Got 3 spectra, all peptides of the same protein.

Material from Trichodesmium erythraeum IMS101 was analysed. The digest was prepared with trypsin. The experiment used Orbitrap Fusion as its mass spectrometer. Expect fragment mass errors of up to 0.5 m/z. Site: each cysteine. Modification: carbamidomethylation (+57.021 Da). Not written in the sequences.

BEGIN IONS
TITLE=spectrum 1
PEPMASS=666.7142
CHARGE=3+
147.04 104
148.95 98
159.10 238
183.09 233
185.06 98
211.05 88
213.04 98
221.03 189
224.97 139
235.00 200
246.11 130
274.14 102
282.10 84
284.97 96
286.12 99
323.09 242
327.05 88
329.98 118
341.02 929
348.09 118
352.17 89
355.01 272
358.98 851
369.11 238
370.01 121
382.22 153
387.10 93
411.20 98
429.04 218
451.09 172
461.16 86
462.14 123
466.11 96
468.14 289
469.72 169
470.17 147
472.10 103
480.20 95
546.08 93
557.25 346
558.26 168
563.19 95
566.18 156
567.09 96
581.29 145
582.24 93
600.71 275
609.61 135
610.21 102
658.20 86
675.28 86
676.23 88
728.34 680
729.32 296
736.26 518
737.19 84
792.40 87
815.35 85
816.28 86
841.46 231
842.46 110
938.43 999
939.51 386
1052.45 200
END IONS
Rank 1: EGSIVISFLNPLGNPTIVK (0.99)
Peak labels:
y9+: 938.43
y3+: 358.98
y7+: 728.34
y9+ iso1: 939.51
y5+: 557.25
y7+ iso1: 729.32
b5-H2O+: 468.14
b4-H2O+: 369.11
y8+: 841.46
y10+: 1052.45
y9++: 469.72
y5+ iso1: 558.26
y2+: 246.11
y8+ iso1: 842.46
y1+: 147.04
b3+: 274.14
b4+: 387.10
b8-H2O+: 815.35

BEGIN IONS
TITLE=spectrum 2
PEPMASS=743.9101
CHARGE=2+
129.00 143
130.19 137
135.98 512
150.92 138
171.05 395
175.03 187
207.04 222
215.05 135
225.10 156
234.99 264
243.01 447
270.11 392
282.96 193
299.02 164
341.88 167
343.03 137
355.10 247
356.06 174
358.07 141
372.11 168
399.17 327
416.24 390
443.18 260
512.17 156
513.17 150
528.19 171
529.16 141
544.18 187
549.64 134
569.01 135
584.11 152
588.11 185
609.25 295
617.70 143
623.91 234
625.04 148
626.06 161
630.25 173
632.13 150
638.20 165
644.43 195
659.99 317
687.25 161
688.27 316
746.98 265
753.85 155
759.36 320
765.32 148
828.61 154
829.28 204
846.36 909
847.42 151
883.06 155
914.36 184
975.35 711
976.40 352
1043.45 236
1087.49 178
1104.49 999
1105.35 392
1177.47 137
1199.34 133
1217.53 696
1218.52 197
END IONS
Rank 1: IGVLEESEVDKLR (0.99)
Peak labels:
y9+: 1104.49
y7+: 846.36
y8+: 975.35
y10+: 1217.53
b2+: 171.05
b3+: 270.11
y9+ iso1: 1105.35
y3+: 416.24
y8+ iso1: 976.40
y3-NH3+: 399.17
y6+: 759.36
y10++: 609.25
a10+: 1043.45
y10+ iso1: 1218.52
y1+: 175.03
y9-NH3+: 1087.49
y5+: 630.25
y12++: 687.25
b5+: 512.17
y7+ iso1: 847.42

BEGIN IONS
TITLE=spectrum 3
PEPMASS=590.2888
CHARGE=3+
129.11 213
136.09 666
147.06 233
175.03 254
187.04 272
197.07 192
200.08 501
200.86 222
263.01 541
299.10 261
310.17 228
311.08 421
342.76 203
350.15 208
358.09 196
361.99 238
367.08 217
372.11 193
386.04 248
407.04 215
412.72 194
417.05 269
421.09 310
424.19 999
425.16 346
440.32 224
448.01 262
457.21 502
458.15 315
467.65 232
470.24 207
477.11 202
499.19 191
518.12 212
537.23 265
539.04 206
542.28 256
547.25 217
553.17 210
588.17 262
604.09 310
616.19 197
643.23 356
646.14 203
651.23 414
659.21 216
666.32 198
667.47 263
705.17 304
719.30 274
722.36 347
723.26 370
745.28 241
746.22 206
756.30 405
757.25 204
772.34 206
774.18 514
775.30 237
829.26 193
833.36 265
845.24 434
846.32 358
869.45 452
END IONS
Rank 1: AQVM[Oxidation]DALSSQANIGGYK (0.99)
Peak labels:
y4+: 424.19
Imm-Y: 136.09
b2+: 200.08
y6+: 651.23
y7+: 722.36
y4+ iso1: 425.16
y8-NH3+: 833.36
y5+: 537.23
b3+: 299.10
b7+: 745.28
y1+: 147.06
y2+: 310.17
y3+: 367.08
y1-H2O+: 129.11
y3-NH3+: 350.15

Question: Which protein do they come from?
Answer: NAD(P) transhydrogenase subunit alpha part 1 (Tery_4705, Q10VQ6).

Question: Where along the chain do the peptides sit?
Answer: IGVLEESEVDKLR (74-86), EGSIVISFLNPLGNPTIVK (87-105), AQVMDALSSQANIGGYK (126-142).

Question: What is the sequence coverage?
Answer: 49 of 380 residues (13%).